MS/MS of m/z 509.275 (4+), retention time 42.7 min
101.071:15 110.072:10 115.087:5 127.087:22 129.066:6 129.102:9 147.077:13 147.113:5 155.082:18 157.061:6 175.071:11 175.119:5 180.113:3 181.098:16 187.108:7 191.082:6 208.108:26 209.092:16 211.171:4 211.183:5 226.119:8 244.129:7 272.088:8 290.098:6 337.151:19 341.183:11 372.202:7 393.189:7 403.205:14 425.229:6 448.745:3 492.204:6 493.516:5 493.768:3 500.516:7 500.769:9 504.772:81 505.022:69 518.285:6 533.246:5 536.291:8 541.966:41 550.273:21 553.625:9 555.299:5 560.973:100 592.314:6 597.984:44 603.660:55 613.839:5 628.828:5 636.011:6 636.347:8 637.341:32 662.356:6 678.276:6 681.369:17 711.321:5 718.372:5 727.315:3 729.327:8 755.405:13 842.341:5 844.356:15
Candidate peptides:
#1 QPQGPPRPPQGGRPSRPPQ	0.99
Monoisotopic mass: 2033.0667 Da
Matched intensity: 66%
Residues the ladder does not order: P5-R7, P8-R13, P14-R16
Fragment matches:
101.071 15 a1
110.072 10 unknown
115.087 5 unknown
127.087 22 internal-GP-28
129.066 6 y1-18
129.102 9 unknown
147.077 13 y1
147.113 5 unknown
155.082 18 internal-GP
157.061 6 unknown
175.071 11 unknown
175.119 5 unknown
180.113 3 unknown
181.098 16 unknown
187.108 7 unknown
191.082 6 unknown
208.108 26 b2-18
209.092 16 b2-17
211.171 4 unknown
211.183 5 unknown
226.119 8 b2
244.129 7 y2
272.088 8 unknown
290.098 6 unknown
337.151 19 b3-17
341.183 11 y3
372.202 7 b7-18^2
393.189 7 b4-18
403.205 14 unknown
425.229 6 y12^3
448.745 3 unknown
492.204 6 unknown
493.516 5 unknown
493.768 3 unknown
500.516 7 unknown
500.769 9 unknown
504.772 81 precursor-18^4
505.022 69 precursor-17^4
518.285 6 unknown
533.246 5 unknown
536.291 8 unknown
541.966 41 y15^3
550.273 21 unknown
553.625 9 unknown
555.299 5 unknown
560.973 100 y16^3
592.314 6 unknown
597.984 44 unknown
603.660 55 y17^3
613.839 5 unknown
628.828 5 y12-17^2
636.011 6 y18^3
636.347 8 y18^3 13C
637.341 32 y12^2
662.356 6 unknown
678.276 6 unknown
681.369 17 y6
711.321 5 unknown
718.372 5 unknown
727.315 3 unknown
729.327 8 unknown
755.405 13 y14-17^2
842.341 5 unknown
844.356 15 unknown

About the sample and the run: Sample origin: Homo sapiens. The sample: material: stimulated saliva; extract: LysC and trypsin digest; method: nano-LC C18 reversed phase, Q Exactive HF, top12 DDA HCD. The data were collected using HCD fragmentation.